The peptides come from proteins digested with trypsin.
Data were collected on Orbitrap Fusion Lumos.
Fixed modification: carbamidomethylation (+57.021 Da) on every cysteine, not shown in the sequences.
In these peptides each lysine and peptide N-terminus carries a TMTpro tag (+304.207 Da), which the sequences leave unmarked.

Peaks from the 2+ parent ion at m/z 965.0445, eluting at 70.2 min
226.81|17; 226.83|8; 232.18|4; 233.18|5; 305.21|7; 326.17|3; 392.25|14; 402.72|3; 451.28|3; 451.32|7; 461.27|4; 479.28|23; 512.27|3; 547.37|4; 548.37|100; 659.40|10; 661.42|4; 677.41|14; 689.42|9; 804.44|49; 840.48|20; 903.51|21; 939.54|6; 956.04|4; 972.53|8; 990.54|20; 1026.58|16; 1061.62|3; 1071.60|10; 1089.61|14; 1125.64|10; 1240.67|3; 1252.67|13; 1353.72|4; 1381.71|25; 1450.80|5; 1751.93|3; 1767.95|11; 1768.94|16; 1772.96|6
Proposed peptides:
- SSPLDVSVYEPK, 99%
Modified residues: only the fixed ones
Elemental formula: C75[13C]14H143N15[15N]4O27
Calculated mass: 1928.0752 Da
Error: -0.4 ppm
Explained intensity: 85%
Backbone bonds with an ion: 10 of 11
Precursor neutral mass: 1928.074 Da
Residues the ladder does not order: P3-L4
Fragment annotation:
y1 +K 451.32
y2 +P 548.37
y3 +E 677.41
y4 +Y 840.48
y5 +V 939.54
y6 +S 1026.58
y7 +V 1125.64
y8 +D 1240.67
y10 +PL 1450.80
b1 +S 392.25
b2 +S 479.28
b4 +PL 689.42
b5 +D 804.44
b6 +V 903.51
b7 +S 990.54
b8 +V 1089.61
b9 +Y 1252.67
b10 +E 1381.71
y3-H2O 659.40
b2-H2O 461.27
b7-H2O 972.53
b8-H2O 1071.60
a2 451.28
a4 661.42
a8 1061.62
a10 1353.72
parent-H2O 2+ 956.04
int(PLD) 326.17
int(PLDVS) 512.27
whole tag 305.21